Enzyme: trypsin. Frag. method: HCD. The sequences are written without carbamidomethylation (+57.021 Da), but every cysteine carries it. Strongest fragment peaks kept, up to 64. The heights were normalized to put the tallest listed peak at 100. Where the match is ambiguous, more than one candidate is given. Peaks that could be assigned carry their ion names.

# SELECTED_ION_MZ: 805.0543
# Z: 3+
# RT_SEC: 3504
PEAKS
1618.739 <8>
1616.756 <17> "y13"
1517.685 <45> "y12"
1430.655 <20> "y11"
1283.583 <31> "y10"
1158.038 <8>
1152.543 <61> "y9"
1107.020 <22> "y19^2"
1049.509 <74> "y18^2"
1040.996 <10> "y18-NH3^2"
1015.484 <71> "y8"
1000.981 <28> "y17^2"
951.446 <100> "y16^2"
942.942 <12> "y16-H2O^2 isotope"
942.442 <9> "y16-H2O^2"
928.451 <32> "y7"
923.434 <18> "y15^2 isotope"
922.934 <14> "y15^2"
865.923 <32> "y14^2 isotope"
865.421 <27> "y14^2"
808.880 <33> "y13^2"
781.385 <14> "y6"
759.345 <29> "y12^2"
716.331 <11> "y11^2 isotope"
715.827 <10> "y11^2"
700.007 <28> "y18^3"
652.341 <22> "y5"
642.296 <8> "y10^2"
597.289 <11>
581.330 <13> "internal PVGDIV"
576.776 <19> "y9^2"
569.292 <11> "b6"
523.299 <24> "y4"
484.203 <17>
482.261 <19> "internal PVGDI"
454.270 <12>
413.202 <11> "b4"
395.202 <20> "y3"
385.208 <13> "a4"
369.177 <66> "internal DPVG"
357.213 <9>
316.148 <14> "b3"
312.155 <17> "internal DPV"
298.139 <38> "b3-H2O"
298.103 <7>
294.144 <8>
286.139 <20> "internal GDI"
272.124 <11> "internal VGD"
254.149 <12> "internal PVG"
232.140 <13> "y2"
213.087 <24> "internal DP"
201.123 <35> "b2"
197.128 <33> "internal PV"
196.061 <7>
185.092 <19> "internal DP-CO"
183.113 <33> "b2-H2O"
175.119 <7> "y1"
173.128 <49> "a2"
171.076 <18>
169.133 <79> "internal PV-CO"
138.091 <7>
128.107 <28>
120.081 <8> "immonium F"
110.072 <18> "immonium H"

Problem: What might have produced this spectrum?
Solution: VTDPVGDIVSFMHSFEEKYGR [0.99]